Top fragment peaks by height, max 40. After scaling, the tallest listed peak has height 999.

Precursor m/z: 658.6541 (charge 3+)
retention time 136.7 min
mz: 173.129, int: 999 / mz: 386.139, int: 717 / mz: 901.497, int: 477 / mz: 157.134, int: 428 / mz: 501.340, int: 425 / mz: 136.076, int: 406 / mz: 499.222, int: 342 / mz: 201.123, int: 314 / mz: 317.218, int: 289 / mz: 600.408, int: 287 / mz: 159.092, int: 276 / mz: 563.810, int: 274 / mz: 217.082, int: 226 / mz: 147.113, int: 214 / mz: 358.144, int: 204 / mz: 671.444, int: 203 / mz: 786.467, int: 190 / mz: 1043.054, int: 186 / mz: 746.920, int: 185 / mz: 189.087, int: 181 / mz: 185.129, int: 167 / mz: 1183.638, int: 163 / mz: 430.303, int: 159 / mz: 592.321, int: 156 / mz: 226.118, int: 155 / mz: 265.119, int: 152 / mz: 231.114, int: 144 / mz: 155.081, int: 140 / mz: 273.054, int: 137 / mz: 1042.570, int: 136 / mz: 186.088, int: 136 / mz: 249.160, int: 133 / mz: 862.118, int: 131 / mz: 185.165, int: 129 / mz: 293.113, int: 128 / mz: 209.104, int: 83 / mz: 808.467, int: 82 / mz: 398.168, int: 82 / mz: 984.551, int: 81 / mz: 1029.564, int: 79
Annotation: y1 at 147.113; y3 at 317.218; y4 at 430.303; y5 at 501.340; y6 at 600.408; y7 at 671.444; y8 at 786.467; y9 at 901.497; y10 at 1029.564; y11^2+ at 563.810; y12 at 1183.638; y12^2+ at 592.321; b2 at 273.054; b3 at 386.139; b4 at 499.222; a3 at 358.144; internal-GP at 155.081; internal-AL-28 at 157.134; internal-AL at 185.129; internal-PQ at 226.118; internal-YE-28 at 265.119; internal-YE at 293.113; internal-GPQD at 398.168; Imm-Y at 136.076
Proposed peptide: C(pyrocam)ELLYEGPQDDAVALGIK
How sure: moderate
Neutral mass: 1972.940 Da

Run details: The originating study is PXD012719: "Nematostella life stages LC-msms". The sample material stems from Nematostella vectensis. Digested with trypsin. Setup: Q Exactive, HCD.